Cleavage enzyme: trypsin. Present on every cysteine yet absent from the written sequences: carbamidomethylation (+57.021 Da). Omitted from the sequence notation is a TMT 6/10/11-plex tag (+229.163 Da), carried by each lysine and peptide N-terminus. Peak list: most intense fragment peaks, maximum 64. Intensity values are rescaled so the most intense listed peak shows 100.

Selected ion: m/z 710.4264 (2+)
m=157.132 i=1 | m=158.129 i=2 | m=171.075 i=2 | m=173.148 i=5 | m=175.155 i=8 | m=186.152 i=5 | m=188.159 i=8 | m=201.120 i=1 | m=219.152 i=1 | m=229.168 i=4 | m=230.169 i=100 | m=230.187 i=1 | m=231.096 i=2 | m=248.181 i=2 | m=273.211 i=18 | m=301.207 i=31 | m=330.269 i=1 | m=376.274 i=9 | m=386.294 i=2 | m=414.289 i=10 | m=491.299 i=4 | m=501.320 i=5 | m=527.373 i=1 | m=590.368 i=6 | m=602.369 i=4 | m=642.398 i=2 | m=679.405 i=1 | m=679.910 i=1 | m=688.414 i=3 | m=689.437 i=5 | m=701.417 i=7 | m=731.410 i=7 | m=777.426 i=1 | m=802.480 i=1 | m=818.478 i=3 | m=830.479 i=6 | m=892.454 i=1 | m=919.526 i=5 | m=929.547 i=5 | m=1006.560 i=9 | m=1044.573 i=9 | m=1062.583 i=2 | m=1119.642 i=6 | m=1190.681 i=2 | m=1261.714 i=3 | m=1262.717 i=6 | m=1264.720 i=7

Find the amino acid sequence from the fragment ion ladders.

The precursor at m/z 710.4264 with charge 2+ has a neutral mass of 1418.838 Da.

The y ladder begins at 19.018 (water plus a proton) and is read from the C-terminus:
y1 376.274: +357.256 = K(+229.16)
y2 491.299: +115.025 = D
y3 590.368: +99.069 = V
y4 689.437: +99.069 = V
y5 818.478: +129.041 = E
y6 919.526: +101.048 = T
y7 1006.560: +87.034 = S
y8 1119.642: +113.082 = L/I
Final y -> MH+: 300.20 = A with the terminal +229.16

We read the b series from the N-terminus, starting from a proton (1.007):
b1 301.207: +300.200 = A with the terminal +229.16
b2 414.289: +113.082 = L/I
b3 501.320: +87.031 = S
b4 602.369: +101.049 = T
b5 731.410: +129.041 = E
b6 830.479: +99.069 = V
b7 929.547: +99.068 = V
b8 1044.573: +115.026 = D
MH+ less water exceeds the last b ion by 357.26, corresponding to K(+229.16)

AISTEVVDK, calculated mass 1418.839 Da, is the peptide that was matched. Caveat: nothing in these steps tells L from I.

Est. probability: 0.99
Explained peaks:
| m/z | ion |
|---|---|
| 376.274 | y1 |
| 491.299 | y2 |
| 590.368 | y3 |
| 689.437 | y4 |
| 818.478 | y5 |
| 919.526 | y6 |
| 1006.560 | y7 |
| 1119.642 | y8 |
| 301.207 | b1 |
| 414.289 | b2 |
| 501.320 | b3 |
| 602.369 | b4 |
| 731.410 | b5 |
| 830.479 | b6 |
| 929.547 | b7 |
| 1044.573 | b8 |
| 273.211 | a1 |
| 386.294 | a2 |
| 802.480 | a6 |
| 701.417 | prec-H2O(2+) |
| 201.120 | int IS |
| 231.096 | int TE |
| 230.169 | tag ion |